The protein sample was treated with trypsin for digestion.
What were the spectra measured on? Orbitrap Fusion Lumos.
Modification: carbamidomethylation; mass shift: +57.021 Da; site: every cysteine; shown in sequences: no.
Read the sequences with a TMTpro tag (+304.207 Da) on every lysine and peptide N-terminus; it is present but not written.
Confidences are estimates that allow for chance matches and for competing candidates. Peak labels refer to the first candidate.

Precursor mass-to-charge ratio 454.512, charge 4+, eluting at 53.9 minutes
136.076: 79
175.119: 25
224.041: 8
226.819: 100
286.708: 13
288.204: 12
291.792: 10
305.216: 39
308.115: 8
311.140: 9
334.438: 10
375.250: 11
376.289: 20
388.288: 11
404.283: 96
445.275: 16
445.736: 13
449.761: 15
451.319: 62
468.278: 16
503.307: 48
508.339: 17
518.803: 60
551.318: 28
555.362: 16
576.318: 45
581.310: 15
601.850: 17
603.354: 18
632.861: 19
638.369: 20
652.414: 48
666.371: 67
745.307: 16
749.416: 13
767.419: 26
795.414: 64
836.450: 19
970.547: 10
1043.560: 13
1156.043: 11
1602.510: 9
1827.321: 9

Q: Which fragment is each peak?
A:
- 175.119: y1
- 288.204: y2
- 555.362: y5
- 652.414: y6
- 518.803: y9++
- 576.318: y10++
- 632.861: y11++
- 404.283: b1
- 551.318: b2
- 376.289: a1
- 305.216: intact tag

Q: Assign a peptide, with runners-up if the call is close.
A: VM[+15.9949]IDNNRPPAVLR (prob. 99%)